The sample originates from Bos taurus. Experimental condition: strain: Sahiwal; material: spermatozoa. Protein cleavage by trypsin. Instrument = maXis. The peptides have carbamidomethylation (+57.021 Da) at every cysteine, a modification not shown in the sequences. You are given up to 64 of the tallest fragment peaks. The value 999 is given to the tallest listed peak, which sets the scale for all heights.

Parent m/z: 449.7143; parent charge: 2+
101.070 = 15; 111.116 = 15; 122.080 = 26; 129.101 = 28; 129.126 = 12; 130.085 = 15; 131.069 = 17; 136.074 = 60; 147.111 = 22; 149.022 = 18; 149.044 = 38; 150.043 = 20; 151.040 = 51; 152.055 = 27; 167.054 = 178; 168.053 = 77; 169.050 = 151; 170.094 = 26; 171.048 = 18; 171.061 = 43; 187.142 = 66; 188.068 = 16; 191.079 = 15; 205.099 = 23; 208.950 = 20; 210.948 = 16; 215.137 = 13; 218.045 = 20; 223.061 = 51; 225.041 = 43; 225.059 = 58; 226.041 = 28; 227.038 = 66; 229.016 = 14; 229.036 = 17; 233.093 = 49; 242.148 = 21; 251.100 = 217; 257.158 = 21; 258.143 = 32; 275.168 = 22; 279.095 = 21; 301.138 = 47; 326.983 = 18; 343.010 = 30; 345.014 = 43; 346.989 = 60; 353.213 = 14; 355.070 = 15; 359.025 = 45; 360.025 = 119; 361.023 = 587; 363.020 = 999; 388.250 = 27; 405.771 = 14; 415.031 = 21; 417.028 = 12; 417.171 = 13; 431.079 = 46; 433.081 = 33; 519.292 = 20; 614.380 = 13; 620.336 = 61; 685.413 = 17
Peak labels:
m/z 147.111: y1+
m/z 275.168: y2+
m/z 388.250: y3+
m/z 519.292: y4+
m/z 620.336: y5+
m/z 279.095: b2+
m/z 129.101: y1-H2O+
m/z 130.085: y1-NH3+
m/z 257.158: y2-H2O+
m/z 258.143: y2-NH3+
m/z 251.100: a2+
m/z 101.070: Q immonium
m/z 136.074: Y immonium
Putative peptide: DYTMLQK - strong
Modified residues: none | Elemental formula: C39H63N9O13S | Calculated monoisotopic mass: 897.4266 Da | Precursor mass error: -14.0 ppm | Explained intensity: 14% | Bonds covered: 5 of 6 | Protein: Outer dense fiber protein 2 (ODF2, Q2T9U2) | Neutral mass: 897.414 Da | Order taken from the database: D1-Y2